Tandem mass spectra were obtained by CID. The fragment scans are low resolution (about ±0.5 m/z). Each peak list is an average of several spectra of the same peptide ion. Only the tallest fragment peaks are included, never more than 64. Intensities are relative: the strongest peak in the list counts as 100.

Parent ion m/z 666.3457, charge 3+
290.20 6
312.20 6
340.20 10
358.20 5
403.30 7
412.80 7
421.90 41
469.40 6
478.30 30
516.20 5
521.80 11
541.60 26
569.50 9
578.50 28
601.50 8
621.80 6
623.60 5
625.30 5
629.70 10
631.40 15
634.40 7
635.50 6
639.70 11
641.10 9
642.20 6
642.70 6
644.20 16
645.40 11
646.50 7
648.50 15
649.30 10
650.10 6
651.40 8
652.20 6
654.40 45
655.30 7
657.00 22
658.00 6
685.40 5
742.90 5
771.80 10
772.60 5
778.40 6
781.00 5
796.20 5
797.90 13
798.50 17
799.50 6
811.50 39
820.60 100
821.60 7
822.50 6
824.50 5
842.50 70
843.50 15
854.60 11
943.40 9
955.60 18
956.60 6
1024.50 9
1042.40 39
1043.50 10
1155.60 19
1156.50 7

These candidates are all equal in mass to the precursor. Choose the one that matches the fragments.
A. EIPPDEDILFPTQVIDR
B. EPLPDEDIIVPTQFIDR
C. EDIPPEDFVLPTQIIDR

Answer: C

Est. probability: 0.99
Marked peaks: {"y2": 290.20, "b3-18": 340.20, "b3": 358.20, "y3": 403.30, "y7^2": 421.90, "y8^2": 478.30, "y4": 516.20, "b9^2": 521.80, "b10-18^2": 569.50, "b10^2": 578.50, "y10^2": 601.50, "y13^2": 771.80, "b7-18": 778.40, "b14^2": 797.90, "y14-18^2": 811.50, "y14^2": 820.60, "y7-18": 824.50, "y7": 842.50, "y7 isotope": 843.50, "b15^2": 854.60, "b8": 943.40, "y8": 955.60, "y8 isotope": 956.60, "b9-18": 1024.50, "b9": 1042.40, "b9 isotope": 1043.50, "b10": 1155.60, "b10 isotope": 1156.50}